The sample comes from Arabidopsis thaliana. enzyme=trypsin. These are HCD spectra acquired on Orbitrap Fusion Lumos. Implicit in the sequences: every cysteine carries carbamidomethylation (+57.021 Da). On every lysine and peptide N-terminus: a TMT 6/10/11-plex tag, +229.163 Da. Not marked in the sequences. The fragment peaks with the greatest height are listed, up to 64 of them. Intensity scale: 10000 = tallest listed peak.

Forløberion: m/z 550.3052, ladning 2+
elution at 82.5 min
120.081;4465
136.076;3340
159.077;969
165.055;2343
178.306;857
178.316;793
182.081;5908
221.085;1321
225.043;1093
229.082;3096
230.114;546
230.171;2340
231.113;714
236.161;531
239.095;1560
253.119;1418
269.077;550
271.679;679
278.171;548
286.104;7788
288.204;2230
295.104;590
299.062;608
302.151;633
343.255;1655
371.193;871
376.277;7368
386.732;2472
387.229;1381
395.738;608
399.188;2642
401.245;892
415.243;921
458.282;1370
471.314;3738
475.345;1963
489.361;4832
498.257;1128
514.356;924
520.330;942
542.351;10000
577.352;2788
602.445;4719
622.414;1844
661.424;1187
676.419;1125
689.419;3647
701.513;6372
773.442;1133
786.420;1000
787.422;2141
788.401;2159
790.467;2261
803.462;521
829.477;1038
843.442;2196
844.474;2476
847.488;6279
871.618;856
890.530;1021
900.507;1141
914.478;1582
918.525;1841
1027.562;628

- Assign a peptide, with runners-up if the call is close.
  LQAFTGAY [secure, 99%]

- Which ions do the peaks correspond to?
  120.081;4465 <imm(F)>
136.076;3340 <imm(Y)>
159.077;969 <unassigned>
165.055;2343 <unassigned>
178.306;857 <unassigned>
178.316;793 <unassigned>
182.081;5908 <y1+>
221.085;1321 <unassigned>
225.043;1093 <unassigned>
229.082;3096 <unassigned>
230.114;546 <int(TGA)>
230.171;2340 <cleaved tag>
231.113;714 <unassigned>
236.161;531 <unassigned>
239.095;1560 <unassigned>
253.119;1418 <y2+>
269.077;550 <unassigned>
271.679;679 <unassigned>
278.171;548 <unassigned>
286.104;7788 <unassigned>
288.204;2230 <unassigned>
295.104;590 <unassigned>
299.062;608 <unassigned>
302.151;633 <unassigned>
343.255;1655 <b1+>
371.193;871 <unassigned>
376.277;7368 <unassigned>
386.732;2472 <unassigned>
387.229;1381 <unassigned>
395.738;608 <unassigned>
399.188;2642 <unassigned>
401.245;892 <unassigned>
415.243;921 <unassigned>
458.282;1370 <unassigned>
471.314;3738 <b2+>
475.345;1963 <unassigned>
489.361;4832 <unassigned>
498.257;1128 <unassigned>
514.356;924 <a3+>
520.330;942 <unassigned>
542.351;10000 <b3+>
577.352;2788 <unassigned>
602.445;4719 <unassigned>
622.414;1844 <unassigned>
661.424;1187 <a4+>
676.419;1125 <unassigned>
689.419;3647 <b4+>
701.513;6372 <unassigned>
773.442;1133 <b5-NH3+>
786.420;1000 <unassigned>
787.422;2141 <unassigned>
788.401;2159 <unassigned>
790.467;2261 <b5+>
803.462;521 <unassigned>
829.477;1038 <b6-H2O+>
843.442;2196 <unassigned>
844.474;2476 <unassigned>
847.488;6279 <b6+>
871.618;856 <unassigned>
890.530;1021 <a7+>
900.507;1141 <b7-H2O+>
914.478;1582 <unassigned>
918.525;1841 <b7+>
1027.562;628 <unassigned>

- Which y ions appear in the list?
  y1 and y2.